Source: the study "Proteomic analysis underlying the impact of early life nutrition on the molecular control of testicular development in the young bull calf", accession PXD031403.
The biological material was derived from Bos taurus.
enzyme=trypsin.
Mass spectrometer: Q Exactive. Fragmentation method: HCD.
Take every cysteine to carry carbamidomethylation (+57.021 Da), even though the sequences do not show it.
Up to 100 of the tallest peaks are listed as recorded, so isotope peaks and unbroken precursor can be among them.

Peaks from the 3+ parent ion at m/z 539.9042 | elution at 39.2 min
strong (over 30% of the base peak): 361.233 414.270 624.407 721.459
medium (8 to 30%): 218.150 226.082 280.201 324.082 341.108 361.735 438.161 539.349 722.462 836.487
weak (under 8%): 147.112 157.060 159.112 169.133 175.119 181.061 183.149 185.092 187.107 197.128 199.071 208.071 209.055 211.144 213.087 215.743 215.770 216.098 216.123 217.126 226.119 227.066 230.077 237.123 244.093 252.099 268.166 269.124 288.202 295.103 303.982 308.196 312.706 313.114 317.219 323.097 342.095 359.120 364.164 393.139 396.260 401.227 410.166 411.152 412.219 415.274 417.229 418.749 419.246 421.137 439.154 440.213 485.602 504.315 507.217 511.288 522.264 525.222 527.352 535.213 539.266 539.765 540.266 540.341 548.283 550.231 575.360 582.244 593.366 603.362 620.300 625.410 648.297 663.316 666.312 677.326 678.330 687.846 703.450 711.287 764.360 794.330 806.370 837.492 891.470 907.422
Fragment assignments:
  677.326 y5
  548.283 y4
  175.119 y1
  711.287 b6
  806.370 y6
  507.217 b4-H2O
  525.222 b4
  907.422 y7
  288.202 y2
  794.330 b7-H2O
  678.330 y5+i
  582.244 b5
Proposed peptides:
#1 HNLCGETEEEMIR | 0.90
Modified residues: only the fixed ones
Error: -0.9 ppm
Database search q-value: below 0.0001
Likely interfering peptide: ENDPPIPVAK (2+, m/z 540.29): y1 147.112, y2 218.150, b2 244.093, y3 317.219, b3 359.120, y4 414.270, y5 527.352, y6 624.407, b6 666.312, y7 721.459, y8 836.487